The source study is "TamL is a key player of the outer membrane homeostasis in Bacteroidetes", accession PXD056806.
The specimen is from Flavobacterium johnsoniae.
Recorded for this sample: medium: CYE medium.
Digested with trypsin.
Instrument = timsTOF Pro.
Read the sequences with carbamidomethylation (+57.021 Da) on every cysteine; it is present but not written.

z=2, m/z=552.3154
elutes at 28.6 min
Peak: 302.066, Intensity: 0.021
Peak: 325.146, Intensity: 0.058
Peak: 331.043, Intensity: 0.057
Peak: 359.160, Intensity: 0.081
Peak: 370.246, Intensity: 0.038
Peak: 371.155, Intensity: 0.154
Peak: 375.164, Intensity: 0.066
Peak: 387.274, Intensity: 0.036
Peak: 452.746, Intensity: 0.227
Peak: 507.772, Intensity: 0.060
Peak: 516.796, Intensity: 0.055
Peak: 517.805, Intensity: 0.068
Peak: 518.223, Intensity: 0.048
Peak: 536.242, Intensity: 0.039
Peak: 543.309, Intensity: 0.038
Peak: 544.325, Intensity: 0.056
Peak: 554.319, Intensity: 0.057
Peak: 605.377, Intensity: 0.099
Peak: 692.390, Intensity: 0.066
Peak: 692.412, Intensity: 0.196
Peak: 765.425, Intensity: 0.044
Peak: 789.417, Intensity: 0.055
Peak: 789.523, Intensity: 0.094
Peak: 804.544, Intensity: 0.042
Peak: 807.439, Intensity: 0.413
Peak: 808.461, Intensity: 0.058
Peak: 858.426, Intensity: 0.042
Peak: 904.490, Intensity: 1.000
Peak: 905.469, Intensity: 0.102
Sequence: AKPDSAFIVR
Conf.: confident
Chemical formula: C50H82N14O14 | Calculated mass: 1102.6135 Da | Backbone bonds with an ion: 6 of 9 | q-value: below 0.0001
Ion assignments: 370.246 is y3-NH3, 371.155 is int(PDSA), 387.274 is y3, 452.746 is y8++, 516.796 is y9++, 518.223 is int(PDSAF), 543.309 is p-H2O++, 605.377 is y5, 692.412 is y6, 789.417 is y7-H2O, 807.439 is y7, 904.490 is y8